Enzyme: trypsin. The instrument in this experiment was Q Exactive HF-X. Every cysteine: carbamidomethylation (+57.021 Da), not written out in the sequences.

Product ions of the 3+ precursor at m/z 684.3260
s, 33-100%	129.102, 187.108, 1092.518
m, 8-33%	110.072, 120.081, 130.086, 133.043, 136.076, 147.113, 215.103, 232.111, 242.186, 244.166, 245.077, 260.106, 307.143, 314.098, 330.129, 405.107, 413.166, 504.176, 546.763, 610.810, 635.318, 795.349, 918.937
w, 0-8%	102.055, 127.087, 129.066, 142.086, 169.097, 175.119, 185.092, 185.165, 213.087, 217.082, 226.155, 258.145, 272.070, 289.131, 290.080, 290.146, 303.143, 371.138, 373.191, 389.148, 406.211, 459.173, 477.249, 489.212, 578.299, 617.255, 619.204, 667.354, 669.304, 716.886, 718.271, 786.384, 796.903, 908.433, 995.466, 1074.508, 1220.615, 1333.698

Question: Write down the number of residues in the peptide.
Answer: 18 residues long.

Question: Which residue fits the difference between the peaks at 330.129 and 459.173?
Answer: The peaks are 129.044 apart, matching glutamate (E) with residue mass 129.043.

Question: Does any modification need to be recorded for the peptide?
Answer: No.

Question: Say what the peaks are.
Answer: 147.113 [y1 +K] | 307.143 [y2 +C] | 406.211 [y3 +V] | 477.249 [y4 +A] | 578.299 [y5 +T] | 635.318 [y6 +G] | 795.349 [y7 +C] | 908.433 [y8 +I] | 995.466 [y9 +S] | 1092.518 [y10 +P] | 546.763 [y10++] | 1220.615 [y11 +K] | 610.810 [y11++] | 1333.698 [y12 +L] | 667.354 [y12++] | 716.886 [y13++ +V] | 796.903 [y14++ +C] | 918.937 [y16++ +DE] | 215.103 [b2 +DV] | 330.129 [b3 +D] | 459.173 [b4 +E] | 619.204 [b5 +C] | 718.271 [b6 +V] | 129.102 [y1-H2O] | 130.086 [y1-NH3] | 289.131 [y2-H2O] | 1074.508 [y10-H2O] | 187.108 [a2] | 185.092 [internal-PS] | 217.082 [internal-DE-CO] | 226.155 [internal-KP] | 232.111 [internal-CV-CO] | 242.186 [internal-LK] | 245.077 [internal-DE] | 260.106 [internal-CV] | 272.070 [internal-EC-H2O] | 290.080 [internal-EC] | 371.138 [internal-ECV-H2O] | 373.191 [internal-CVL] | 389.148 [internal-ECV] | 405.107 [internal-DEC] | 504.176 [internal-VDEC] | 102.055 [imm(E)] | 133.043 [imm(C(cam))]

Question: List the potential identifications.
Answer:
  DVDECVLKPSICGTAVCK - high, 99%